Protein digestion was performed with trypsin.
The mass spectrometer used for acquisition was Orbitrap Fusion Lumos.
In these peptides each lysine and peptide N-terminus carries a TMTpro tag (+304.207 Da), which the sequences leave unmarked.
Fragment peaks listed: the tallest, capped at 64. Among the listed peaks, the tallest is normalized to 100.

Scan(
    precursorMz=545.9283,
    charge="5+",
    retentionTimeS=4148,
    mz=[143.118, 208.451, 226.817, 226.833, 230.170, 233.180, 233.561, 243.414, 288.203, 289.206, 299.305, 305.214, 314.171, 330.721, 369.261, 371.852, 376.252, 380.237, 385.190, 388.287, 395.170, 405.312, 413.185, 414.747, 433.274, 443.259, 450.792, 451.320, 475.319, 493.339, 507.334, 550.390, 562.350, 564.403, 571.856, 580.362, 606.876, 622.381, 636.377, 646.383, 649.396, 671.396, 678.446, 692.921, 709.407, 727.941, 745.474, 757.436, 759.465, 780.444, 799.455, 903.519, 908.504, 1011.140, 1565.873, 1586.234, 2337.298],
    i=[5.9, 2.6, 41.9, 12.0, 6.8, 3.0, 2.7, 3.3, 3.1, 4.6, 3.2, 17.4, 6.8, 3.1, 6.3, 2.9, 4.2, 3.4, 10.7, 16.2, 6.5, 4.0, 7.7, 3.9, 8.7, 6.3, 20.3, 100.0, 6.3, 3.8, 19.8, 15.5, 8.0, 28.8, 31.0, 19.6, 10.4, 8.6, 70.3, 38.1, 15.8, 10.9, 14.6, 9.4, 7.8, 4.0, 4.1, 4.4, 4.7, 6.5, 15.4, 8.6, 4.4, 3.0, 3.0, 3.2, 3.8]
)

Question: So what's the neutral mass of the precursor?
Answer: 2724.605 Da, from (m/z − 1.00728) × 5.

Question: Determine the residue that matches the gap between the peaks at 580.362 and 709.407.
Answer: The gap comes to 129.045. The residue that fits is glutamate (E), residue mass 129.043.

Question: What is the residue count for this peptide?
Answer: Residue count: 12.

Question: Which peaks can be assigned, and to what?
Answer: 451.320 = y1 +K, 580.362 = y2 +E, 709.407 = y3 +E, 780.444 = y4 +A, 606.876 = y5++ +K, 671.396 = y6++ +E, 727.941 = y7++ +I, 369.261 = b1++ +K, 450.792 = b2++ +Y, 507.334 = b3++ +I, 571.856 = b4++ +E, 636.377 = b5++ +E, 692.921 = b6++ +I, 757.436 = b7++ +E, 649.396 = b8+++ +K, 562.350 = y2-H2O, 305.214 = whole tag

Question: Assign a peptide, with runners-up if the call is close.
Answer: KYIEEIEKAEEK
Assignment confidence: confident

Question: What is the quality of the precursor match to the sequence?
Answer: The theoretical m/z is 545.9284, which gives an error of -0.2 ppm.

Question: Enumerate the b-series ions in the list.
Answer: b1, b2, b3, b4, b5, b6, b7 and b8.

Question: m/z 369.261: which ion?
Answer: That's b1++ at m/z 369.261, in other words the first residue (K), charge 2+.

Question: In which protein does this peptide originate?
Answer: Glycerol-3-phosphate transporter (glpT, Q6ML66), residues 484 to 495.